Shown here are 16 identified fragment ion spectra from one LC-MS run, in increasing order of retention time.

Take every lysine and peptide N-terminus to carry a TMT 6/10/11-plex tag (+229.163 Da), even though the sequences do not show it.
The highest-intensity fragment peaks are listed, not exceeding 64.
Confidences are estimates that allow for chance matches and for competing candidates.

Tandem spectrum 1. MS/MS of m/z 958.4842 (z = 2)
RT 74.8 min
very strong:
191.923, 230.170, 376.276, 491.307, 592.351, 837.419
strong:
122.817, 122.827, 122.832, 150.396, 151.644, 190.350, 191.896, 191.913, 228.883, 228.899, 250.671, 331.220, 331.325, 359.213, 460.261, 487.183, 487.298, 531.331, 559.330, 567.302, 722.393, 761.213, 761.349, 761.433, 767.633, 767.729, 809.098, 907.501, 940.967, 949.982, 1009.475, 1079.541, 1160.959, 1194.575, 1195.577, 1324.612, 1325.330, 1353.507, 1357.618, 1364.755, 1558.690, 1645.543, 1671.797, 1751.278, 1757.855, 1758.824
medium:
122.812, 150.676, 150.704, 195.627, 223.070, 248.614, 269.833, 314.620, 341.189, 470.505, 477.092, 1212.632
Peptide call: ETVYDGDVTDTDK
P(correct): 0.99
Interpreted peaks: 230.170 [whole tag]; 331.220 [a1]; 359.213 [b1]; 376.276 [y1]; 460.261 [b2]; 491.307 [y2]; 531.331 [a3]; 559.330 [b3]; 592.351 [y3]; 722.393 [b4]; 837.419 [b5]; 907.501 [y6]; 1009.475 [b7]; 1079.541 [y8]; 1194.575 [y9]; 1195.577 [y9 isotope]; 1324.612 [b10]

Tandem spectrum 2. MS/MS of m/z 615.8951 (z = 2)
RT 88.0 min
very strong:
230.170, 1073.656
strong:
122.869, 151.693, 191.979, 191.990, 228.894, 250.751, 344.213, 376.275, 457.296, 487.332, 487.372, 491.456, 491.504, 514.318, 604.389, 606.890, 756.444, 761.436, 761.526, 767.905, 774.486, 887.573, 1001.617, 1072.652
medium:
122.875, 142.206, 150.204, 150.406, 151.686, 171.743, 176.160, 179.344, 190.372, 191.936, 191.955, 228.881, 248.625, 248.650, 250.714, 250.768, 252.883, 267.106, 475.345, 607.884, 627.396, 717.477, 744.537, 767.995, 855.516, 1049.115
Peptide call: NLGIEVK
P(correct): 0.99
Protein's organism: Lacticaseibacillus rhamnosus
Interpreted peaks: 230.170 [whole tag]; 344.213 [b1]; 376.275 [y1]; 457.296 [b2]; 475.345 [y2]; 514.318 [b3]; 604.389 [y3]; 606.890 [parent-H2O 2+]; 627.396 [b4]; 717.477 [y4]; 756.444 [b5]; 774.486 [y5]; 855.516 [b6]; 887.573 [y6]

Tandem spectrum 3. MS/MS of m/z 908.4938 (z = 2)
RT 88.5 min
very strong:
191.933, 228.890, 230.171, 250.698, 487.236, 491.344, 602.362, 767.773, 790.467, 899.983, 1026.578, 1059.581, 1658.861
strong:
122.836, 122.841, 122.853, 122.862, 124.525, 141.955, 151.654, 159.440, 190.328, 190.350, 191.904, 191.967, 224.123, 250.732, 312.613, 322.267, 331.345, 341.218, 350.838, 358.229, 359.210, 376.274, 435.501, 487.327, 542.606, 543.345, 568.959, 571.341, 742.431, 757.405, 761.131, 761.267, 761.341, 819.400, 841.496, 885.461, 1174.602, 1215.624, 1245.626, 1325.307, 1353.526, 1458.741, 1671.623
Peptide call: QNVADAGLTDQISVR
P(correct): 0.90
Interpreted peaks: 230.171 [whole tag]; 358.229 [b1]; 543.345 [a3]; 571.341 [b3]; 602.362 [y5]; 757.405 [b5]; 885.461 [b7]; 899.983 [parent-NH3 2+]; 1059.581 [y10]; 1174.602 [y11]; 1458.741 [y14]

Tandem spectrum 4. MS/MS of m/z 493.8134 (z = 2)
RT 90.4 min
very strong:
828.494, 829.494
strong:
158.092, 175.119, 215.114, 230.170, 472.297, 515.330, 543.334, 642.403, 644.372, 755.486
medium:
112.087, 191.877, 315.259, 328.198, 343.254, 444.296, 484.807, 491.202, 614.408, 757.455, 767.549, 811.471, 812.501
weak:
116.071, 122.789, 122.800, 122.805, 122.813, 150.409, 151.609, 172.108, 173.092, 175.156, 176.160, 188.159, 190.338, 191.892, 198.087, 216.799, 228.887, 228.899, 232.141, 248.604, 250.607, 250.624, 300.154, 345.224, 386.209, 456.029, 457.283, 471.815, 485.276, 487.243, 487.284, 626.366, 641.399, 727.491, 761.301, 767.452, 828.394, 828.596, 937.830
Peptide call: IEAVLGR
P(correct): 0.99
Protein's organism: Lacticaseibacillus rhamnosus
Interpreted peaks: 112.087 [R-NH3 immonium]; 158.092 [y1-NH3]; 175.119 [y1]; 215.114 [y2-NH3]; 230.170 [whole tag]; 232.141 [y2]; 300.154 [int(EAV)]; 315.259 [a1]; 328.198 [y3-NH3]; 343.254 [b1]; 345.224 [y3]; 444.296 [y4]; 472.297 [b2]; 484.807 [parent-H2O 2+]; 515.330 [y5]; 543.334 [b3]; 614.408 [a4]; 626.366 [y6-H2O]; 642.403 [b4]; 644.372 [y6]; 727.491 [a5]; 755.486 [b5]; 812.501 [b6]

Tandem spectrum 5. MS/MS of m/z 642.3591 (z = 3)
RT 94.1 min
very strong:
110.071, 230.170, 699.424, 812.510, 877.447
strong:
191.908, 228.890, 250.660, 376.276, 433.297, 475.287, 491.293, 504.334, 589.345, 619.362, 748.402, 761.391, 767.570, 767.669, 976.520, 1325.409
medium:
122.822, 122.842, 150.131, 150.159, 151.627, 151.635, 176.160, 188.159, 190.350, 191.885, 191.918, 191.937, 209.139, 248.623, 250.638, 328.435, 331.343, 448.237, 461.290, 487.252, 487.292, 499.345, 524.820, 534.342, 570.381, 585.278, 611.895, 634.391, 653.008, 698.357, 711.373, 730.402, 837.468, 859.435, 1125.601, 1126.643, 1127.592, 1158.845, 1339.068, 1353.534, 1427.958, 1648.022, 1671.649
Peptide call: VGIAELHVEEDAGK
P(correct): 0.90
Protein's organism: Lacticaseibacillus rhamnosus
Interpreted peaks: 110.071 [H immonium]; 230.170 [whole tag]; 376.276 [y1]; 433.297 [y2]; 475.287 [b7 2+]; 499.345 [b3]; 504.334 [y3]; 524.820 [b8 2+]; 570.381 [b4]; 589.345 [b9 2+]; 619.362 [y4]; 699.424 [b5]; 711.373 [b11 2+]; 748.402 [y5]; 812.510 [b6]; 859.435 [y6-H2O]; 877.447 [y6]; 976.520 [y7]

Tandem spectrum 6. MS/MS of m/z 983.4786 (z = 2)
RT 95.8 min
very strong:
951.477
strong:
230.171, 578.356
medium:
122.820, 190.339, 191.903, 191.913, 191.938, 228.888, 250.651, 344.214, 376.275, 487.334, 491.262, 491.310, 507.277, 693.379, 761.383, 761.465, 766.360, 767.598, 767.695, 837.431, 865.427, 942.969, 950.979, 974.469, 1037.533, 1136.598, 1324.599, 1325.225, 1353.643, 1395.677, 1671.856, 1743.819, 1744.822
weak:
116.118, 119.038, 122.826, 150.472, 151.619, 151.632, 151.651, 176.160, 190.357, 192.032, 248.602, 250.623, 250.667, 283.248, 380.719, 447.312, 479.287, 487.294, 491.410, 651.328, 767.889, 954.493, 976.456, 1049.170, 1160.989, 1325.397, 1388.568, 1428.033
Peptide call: NYSGDVM[+15.9949]NFDMAK
P(correct): 0.99
Interpreted peaks: 230.171 [whole tag]; 344.214 [b1]; 376.275 [y1]; 447.312 [y2]; 479.287 [a2]; 507.277 [b2]; 578.356 [y3]; 651.328 [b4]; 693.379 [y4]; 766.360 [b5]; 837.431 [a6]; 865.427 [b6]; 951.477 [parent-CH4SO 2+]; 954.493 [y6]; 974.469 [parent-H2O 2+]; 1037.533 [y7-CH4SO]; 1136.598 [y8-CH4SO]; 1324.599 [b10-CH4SO]; 1395.677 [y11-CH4SO]

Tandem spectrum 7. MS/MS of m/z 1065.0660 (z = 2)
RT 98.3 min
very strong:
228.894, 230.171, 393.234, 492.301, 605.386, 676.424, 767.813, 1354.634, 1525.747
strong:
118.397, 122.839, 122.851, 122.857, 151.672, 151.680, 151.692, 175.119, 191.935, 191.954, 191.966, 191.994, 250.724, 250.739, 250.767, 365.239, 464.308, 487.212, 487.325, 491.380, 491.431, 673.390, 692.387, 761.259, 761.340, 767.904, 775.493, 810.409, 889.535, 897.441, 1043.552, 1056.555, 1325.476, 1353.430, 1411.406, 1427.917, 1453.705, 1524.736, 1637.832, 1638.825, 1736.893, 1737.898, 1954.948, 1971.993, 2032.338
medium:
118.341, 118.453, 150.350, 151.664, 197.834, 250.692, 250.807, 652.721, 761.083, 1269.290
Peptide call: YVLAVNQNTSNGTLYSR
P(correct): 0.99
Interpreted peaks: 175.119 [y1]; 230.171 [whole tag]; 365.239 [a1]; 393.234 [b1]; 464.308 [a2]; 492.301 [b2]; 605.386 [b3]; 676.424 [b4]; 775.493 [b5]; 810.409 [y7]; 889.535 [b6]; 897.441 [y8]; 1056.555 [parent-NH3 2+]; 1354.634 [y12]; 1453.705 [y13]; 1524.736 [y14]; 1525.747 [y14 isotope]; 1637.832 [y15]; 1638.825 [y15 isotope]; 1736.893 [y16]; 1737.898 [y16 isotope]

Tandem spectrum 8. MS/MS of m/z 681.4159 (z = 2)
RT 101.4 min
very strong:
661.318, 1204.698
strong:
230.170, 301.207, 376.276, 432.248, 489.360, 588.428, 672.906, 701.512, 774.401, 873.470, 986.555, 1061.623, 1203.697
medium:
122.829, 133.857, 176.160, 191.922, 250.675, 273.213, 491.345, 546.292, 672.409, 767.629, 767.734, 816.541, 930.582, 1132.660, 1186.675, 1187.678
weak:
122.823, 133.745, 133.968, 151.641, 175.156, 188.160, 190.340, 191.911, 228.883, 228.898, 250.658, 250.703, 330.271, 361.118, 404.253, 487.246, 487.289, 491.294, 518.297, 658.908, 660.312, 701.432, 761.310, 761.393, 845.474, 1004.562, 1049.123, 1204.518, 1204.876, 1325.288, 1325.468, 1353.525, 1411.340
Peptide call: AMNDIVLK
P(correct): 0.99
Protein's organism: Lacticaseibacillus rhamnosus
Interpreted peaks: 230.170 [whole tag]; 273.213 [a1]; 301.207 [b1]; 361.118 [int(MND)]; 376.276 [y1]; 404.253 [a2]; 432.248 [b2]; 489.360 [y2]; 518.297 [a3]; 546.292 [b3]; 588.428 [y3]; 661.318 [b4]; 672.409 [parent-H2O 2+]; 672.906 [parent-NH3 2+]; 701.512 [y4]; 774.401 [b5]; 816.541 [y5]; 845.474 [a6]; 873.470 [b6]; 930.582 [y6]; 986.555 [b7]; 1061.623 [y7]

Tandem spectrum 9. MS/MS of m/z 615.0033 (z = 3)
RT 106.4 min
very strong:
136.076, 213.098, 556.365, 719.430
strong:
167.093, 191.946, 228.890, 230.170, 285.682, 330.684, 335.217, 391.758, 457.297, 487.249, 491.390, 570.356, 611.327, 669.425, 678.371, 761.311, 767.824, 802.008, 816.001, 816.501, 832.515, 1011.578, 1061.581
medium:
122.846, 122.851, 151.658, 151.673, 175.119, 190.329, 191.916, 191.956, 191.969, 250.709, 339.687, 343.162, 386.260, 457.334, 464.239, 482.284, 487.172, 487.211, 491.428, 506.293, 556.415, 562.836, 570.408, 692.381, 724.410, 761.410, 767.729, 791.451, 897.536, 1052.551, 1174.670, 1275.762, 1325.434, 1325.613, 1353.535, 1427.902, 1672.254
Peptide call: SM[+15.9949]LTIQEALEVAHR
P(correct): 0.90
Interpreted peaks: 175.119 [y1]; 230.170 [whole tag]; 464.239 [b2]; 482.284 [y4]; 611.327 [y5]; 678.371 [b4]; 724.410 [y6]; 791.451 [b5]; 1052.551 [y9]

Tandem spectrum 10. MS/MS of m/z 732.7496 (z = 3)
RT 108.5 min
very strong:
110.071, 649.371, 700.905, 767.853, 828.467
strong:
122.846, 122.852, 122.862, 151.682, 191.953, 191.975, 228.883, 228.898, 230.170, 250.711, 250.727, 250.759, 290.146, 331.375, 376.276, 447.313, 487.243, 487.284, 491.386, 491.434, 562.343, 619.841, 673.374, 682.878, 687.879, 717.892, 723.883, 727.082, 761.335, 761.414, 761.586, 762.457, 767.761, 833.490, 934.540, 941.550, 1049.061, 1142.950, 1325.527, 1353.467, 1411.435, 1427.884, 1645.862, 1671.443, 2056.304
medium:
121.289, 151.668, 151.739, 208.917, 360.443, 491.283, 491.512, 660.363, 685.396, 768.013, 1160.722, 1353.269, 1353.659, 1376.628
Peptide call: EALGIDLPSHTALSDAK
P(correct): 0.99
Interpreted peaks: 110.071 [H immonium]; 230.170 [whole tag]; 376.276 [y1]; 447.313 [y2]; 562.343 [y3]; 649.371 [y4]; 673.374 [b11-H2O 2+]; 717.892 [b12 2+]; 762.457 [y5]; 828.467 [b6]; 833.490 [y6]; 934.540 [y7]; 941.550 [b7]

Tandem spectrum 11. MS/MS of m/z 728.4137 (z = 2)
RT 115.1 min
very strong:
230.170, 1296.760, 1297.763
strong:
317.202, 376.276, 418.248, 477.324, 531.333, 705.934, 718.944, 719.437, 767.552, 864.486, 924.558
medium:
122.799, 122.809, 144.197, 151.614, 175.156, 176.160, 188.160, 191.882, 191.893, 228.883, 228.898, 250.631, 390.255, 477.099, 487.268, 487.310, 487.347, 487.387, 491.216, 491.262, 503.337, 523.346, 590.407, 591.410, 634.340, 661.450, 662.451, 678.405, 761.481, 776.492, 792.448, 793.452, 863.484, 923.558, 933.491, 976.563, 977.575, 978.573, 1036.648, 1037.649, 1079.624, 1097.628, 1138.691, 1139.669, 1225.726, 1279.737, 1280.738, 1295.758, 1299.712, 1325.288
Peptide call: EQFIADFK
P(correct): 0.90
Interpreted peaks: 230.170 [whole tag]; 376.276 [y1]; 487.268 [b2]; 523.346 [y2]; 634.340 [b3]; 933.491 [b6]; 1097.628 [y7]
Likely co-fragmented peptide: STLFNAITK (2+), giving 418.248 [b2]; 477.324 [y2]; 531.333 [b3]; 590.407 [y3]; 661.450 [y4]; 678.405 [b4]; 792.448 [b5]; 863.484 [b6]; 976.563 [b7]

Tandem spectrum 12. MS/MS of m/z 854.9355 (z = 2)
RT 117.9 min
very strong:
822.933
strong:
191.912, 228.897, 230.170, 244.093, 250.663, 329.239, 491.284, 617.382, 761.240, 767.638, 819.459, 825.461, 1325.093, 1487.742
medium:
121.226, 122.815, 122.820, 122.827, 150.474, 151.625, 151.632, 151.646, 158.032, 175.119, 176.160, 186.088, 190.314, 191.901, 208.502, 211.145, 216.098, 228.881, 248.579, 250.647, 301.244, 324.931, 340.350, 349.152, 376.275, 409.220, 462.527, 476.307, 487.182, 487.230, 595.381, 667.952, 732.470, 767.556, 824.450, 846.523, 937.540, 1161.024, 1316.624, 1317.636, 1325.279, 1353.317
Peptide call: VFFSNIM[+15.9949]SEAYR
P(correct): 0.90
Interpreted peaks: 175.119 [y1]; 230.170 [whole tag]; 301.244 [a1]; 329.239 [b1]; 409.220 [y3]; 476.307 [b2]; 595.381 [a3]; 822.933 [parent-CH4SO 2+]; 824.450 [b5]; 937.540 [b6]; 1316.624 [y11-CH4SO]; 1317.636 [y11-CH4SO isotope]

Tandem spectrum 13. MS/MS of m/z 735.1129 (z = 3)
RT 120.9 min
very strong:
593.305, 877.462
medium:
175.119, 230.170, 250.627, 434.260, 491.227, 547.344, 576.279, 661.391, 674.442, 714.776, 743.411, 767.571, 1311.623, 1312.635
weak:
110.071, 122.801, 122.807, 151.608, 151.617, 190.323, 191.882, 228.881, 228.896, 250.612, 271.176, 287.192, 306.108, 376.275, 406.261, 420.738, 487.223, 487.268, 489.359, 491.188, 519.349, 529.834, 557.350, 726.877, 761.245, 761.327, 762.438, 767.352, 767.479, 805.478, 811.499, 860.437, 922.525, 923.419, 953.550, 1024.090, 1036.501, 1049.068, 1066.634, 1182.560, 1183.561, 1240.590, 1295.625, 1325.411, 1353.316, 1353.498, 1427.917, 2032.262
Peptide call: VIDGEPLLVVQHGQIK
P(correct): 0.90
Interpreted peaks: 110.071 [H immonium]; 230.170 [whole tag]; 376.275 [y1]; 489.359 [y2]; 557.350 [b3]; 674.442 [y4]; 743.411 [b5]; 811.499 [y5]; 922.525 [y6-NH3]; 953.550 [b7]; 1066.634 [b8]

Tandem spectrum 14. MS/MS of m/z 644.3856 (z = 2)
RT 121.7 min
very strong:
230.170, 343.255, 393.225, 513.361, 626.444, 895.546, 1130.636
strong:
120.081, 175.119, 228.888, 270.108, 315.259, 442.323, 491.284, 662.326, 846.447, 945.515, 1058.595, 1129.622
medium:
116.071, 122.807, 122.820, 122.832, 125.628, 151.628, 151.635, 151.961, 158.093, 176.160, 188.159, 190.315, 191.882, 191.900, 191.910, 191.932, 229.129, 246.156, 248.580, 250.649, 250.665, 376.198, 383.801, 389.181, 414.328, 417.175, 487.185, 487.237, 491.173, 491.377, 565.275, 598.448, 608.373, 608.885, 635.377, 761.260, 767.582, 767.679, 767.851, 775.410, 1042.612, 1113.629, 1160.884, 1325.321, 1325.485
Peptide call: LVALPGDFAR
P(correct): 0.99
Protein's organism: Lacticaseibacillus rhamnosus
Interpreted peaks: 120.081 [F immonium]; 158.093 [y1-NH3]; 175.119 [y1]; 229.129 [y2-NH3]; 230.170 [whole tag]; 246.156 [y2]; 270.108 [int(PGD)]; 315.259 [a1]; 343.255 [b1]; 376.198 [y3-NH3]; 393.225 [y3]; 414.328 [a2]; 417.175 [int(PGDF)]; 442.323 [b2]; 513.361 [b3]; 565.275 [y5]; 598.448 [a4]; 626.444 [b4]; 635.377 [parent-H2O 2+]; 662.326 [y6]; 775.410 [y7]; 846.447 [y8]; 895.546 [b7]; 945.515 [y9]; 1042.612 [b8]

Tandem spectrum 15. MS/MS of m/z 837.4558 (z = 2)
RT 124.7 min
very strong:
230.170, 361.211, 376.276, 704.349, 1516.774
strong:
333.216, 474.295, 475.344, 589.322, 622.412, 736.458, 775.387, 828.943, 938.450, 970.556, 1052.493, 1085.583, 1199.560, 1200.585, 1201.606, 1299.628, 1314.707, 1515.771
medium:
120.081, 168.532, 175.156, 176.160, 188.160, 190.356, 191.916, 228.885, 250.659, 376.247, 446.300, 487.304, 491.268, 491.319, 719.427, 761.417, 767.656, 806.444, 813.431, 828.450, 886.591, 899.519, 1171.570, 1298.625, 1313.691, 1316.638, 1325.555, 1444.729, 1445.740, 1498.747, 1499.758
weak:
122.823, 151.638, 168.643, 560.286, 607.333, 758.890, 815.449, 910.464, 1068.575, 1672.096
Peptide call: MIDDAYNFVK
P(correct): 0.99
Protein's organism: Lacticaseibacillus rhamnosus
Interpreted peaks: 120.081 [F immonium]; 230.170 [whole tag]; 333.216 [a1]; 361.211 [b1]; 376.276 [y1]; 446.300 [a2]; 474.295 [b2]; 475.344 [y2]; 589.322 [b3]; 622.412 [y3]; 704.349 [b4]; 719.427 [y4-NH3]; 736.458 [y4]; 775.387 [b5]; 828.450 [parent-H2O 2+]; 828.943 [parent-NH3 2+]; 899.519 [y5]; 938.450 [b6]; 970.556 [y6]; 1052.493 [b7]; 1085.583 [y7]; 1171.570 [a8]; 1199.560 [b8]; 1298.625 [b9]; 1313.691 [y9]

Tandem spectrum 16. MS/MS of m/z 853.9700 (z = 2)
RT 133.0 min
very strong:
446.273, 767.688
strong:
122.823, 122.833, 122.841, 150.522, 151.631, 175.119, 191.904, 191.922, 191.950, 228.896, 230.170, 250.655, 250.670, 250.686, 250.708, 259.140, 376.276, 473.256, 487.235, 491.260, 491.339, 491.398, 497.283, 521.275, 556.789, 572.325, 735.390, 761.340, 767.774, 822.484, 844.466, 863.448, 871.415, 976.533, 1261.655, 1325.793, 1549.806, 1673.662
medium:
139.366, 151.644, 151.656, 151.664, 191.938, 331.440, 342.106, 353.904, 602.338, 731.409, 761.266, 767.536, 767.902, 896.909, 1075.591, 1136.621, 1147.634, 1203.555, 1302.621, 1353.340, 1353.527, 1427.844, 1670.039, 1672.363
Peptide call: NEVYQLVADGLTR
P(correct): 0.99
Interpreted peaks: 175.119 [y1]; 230.170 [whole tag]; 259.140 [y2-NH3]; 446.273 [y4]; 473.256 [b2]; 572.325 [b3]; 731.409 [y7]; 735.390 [b4]; 863.448 [b5]; 976.533 [b6]; 1075.591 [b7]; 1261.655 [b9]

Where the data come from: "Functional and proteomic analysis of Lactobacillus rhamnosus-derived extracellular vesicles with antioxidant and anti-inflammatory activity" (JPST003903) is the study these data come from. This sample is of Lacticaseibacillus rhamnosus origin. The study compares the proteomes of naturally secreted extracellular vesicles (EVs) and artificially generated cell-derived vesicles (CDVs) from a water kefir isolate of Lactobacillus rhamnosus. The vesicle types were also compared in antioxidant and anti-inflammatory cell assays. Six samples were TMT 6-plex labelled and pooled into one LC-MS/MS run. Vesicles lysed in 8 M urea, reduced with DTT, alkylated with iodoacetamide, trypsin digested, C18 desalted, TMT 6-plex labelled and pooled; nano-LC on PepMap C18 50 cm, 180 min gradient, Orbitrap Exploris 480. The sample: strain: BS-Pro-8 (KCTC 15876BP); material: bacterial vesicles (extracellular vesicles and cell-derived vesicles, pooled); method: TMT 6-plex, nano-LC C18, Orbitrap Exploris 480; tmt channels: extracellular vesicles and cell-derived vesicles. Digestion: trypsin. These are HCD spectra.